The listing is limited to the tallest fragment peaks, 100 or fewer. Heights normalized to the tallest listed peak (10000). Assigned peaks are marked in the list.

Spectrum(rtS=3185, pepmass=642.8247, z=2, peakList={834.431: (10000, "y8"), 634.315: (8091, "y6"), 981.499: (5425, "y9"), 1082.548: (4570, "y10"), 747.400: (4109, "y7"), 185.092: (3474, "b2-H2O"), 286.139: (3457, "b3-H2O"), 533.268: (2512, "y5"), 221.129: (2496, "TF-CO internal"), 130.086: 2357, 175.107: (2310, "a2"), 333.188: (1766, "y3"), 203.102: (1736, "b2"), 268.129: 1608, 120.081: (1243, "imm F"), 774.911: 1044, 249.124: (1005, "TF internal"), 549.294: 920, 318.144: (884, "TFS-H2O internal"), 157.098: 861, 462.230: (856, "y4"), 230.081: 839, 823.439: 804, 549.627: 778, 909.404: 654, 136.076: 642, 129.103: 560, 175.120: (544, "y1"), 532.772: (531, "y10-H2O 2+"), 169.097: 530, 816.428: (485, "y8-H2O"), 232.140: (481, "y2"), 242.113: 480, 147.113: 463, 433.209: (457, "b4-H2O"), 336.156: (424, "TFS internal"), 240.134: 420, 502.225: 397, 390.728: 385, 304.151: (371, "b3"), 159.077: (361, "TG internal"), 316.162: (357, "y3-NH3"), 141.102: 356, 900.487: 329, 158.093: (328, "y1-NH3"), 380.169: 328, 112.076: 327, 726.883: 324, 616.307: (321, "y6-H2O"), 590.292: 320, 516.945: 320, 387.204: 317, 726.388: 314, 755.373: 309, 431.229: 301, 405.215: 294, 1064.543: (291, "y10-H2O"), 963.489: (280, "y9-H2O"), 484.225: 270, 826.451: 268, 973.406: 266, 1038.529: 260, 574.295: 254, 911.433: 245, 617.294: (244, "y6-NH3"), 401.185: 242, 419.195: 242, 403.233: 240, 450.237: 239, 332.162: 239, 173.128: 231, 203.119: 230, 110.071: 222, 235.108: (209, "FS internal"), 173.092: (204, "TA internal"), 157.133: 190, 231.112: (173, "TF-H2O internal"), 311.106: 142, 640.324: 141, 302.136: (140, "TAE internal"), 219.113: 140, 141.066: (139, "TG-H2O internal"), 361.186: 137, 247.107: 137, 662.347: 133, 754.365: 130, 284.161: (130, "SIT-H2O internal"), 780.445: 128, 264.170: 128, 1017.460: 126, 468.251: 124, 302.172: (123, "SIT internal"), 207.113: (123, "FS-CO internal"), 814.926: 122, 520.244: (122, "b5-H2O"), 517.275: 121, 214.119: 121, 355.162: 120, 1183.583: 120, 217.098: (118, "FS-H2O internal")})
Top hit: TTTFSITAETGR
Certainty: high
Chemical formula: C54H89N15O21
Calculated mass: 1283.6357 Da
Matched intensity: 72%
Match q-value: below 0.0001
From protein: MD-2-related lipid-recognition domain-containing protein (LOC101249001, A0A3Q7E8A8)
Protein positions: 58-69
Observed mass: 1283.635 Da

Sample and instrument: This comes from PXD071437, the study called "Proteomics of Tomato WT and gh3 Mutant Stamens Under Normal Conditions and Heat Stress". Derived from Solanum lycopersicum. Recorded for this sample: strain: Micro-Tom; material: stamens from 10 mm floral buds. Digest: trypsin. Instrument used: Q Exactive.